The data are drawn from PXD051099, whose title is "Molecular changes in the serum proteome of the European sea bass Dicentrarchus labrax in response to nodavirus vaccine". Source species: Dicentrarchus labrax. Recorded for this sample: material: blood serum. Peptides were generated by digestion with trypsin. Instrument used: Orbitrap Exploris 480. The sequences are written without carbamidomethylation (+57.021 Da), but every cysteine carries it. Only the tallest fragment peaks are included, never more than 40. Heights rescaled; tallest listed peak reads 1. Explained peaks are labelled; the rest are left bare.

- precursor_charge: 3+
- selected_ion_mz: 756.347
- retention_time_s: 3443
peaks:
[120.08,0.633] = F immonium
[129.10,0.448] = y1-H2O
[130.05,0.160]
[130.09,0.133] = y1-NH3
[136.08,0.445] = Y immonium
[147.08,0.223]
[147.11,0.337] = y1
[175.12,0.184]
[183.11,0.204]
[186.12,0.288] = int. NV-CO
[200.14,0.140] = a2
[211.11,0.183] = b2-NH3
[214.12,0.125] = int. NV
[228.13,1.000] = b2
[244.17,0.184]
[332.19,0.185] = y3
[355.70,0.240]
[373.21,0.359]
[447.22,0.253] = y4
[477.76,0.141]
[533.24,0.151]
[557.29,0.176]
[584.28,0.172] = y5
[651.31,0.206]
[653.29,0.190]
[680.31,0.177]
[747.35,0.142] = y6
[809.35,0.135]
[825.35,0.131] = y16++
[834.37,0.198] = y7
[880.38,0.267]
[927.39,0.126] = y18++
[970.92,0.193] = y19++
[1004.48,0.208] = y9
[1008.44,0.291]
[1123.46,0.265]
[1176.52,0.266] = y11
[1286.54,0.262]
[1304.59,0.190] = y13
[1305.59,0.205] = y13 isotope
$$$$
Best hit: LNVSGFTDEGAGDGLSYHN[+0.9840]GQK (0.98)
PTMs: deamidation on N19; Intensity explained: 61%; Cleavages seen: 13 of 21; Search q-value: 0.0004; Protein: Fibrinogen C-terminal domain-containing protein (LOC127374614, A0A8C4DSV2); Taxon: Dicentrarchus labrax; Observed mass: 2266.019 Da; Residues the ladder does not order: L1-N2, G5-F6, T7-E9, G10-A11, G12-D13, G14-L15, G20-Q21